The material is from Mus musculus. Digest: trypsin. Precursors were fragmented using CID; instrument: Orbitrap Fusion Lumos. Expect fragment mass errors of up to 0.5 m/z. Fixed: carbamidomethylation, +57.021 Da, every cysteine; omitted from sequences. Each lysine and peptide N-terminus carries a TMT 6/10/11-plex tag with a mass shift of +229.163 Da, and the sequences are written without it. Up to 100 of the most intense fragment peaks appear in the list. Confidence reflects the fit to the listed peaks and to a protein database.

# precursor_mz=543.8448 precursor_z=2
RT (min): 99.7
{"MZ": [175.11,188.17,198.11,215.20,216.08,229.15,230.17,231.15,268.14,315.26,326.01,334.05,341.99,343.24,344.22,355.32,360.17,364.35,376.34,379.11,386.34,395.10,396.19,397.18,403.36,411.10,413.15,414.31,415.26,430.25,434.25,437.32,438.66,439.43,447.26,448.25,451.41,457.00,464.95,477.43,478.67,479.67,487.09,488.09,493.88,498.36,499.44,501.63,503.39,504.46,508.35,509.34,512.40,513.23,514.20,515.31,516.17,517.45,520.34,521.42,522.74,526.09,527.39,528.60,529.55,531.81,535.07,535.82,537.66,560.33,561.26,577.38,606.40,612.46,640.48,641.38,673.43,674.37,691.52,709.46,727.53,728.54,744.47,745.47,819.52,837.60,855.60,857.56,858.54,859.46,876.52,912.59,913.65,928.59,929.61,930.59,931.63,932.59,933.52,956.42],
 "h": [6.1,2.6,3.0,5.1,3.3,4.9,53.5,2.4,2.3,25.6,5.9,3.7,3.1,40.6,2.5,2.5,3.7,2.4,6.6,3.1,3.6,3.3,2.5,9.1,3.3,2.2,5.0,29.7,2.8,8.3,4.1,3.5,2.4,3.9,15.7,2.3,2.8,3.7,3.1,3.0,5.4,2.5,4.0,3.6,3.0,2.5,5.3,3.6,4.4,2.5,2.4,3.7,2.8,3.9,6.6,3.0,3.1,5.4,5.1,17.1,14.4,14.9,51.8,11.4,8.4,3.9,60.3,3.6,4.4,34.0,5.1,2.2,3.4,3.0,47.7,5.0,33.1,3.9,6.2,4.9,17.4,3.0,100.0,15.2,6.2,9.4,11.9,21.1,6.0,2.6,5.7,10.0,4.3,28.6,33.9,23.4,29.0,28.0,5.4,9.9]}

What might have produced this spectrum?
IAIISQGR (confidence 99%)

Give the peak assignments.
175.11 [y1]; 315.26 [a1]; 343.24 [b1]; 360.17 [y3]; 386.34 [a2]; 414.31 [b2]; 415.26 [b2 13C]; 430.25 [y4-NH3]; 447.26 [y4]; 448.25 [y4 13C]; 499.44 [a3]; 509.34 [b3-H2O]; 527.39 [b3]; 535.07 [parent-H2O 2+]; 560.33 [y5]; 561.26 [y5 13C]; 640.48 [b4]; 641.38 [b4 13C]; 673.43 [y6]; 674.37 [y6 13C]; 709.46 [b5-H2O]; 727.53 [b5]; 728.54 [b5 13C]; 744.47 [y7]; 745.47 [y7 13C]; 837.60 [b6-H2O]; 855.60 [b6]; 912.59 [b7]; 913.65 [b7 13C]

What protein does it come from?
Retinal-specific phospholipid-transporting ATPase ABCA4 (Abca4, O35600), residues 1130 to 1137.

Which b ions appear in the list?
b1, b2, b3, b4, b5, b6 and b7.

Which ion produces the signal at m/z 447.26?
Assignment for m/z 447.26: y4, i.e. the last 4 residues (SQGR), charge 1+.

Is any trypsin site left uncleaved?
None present.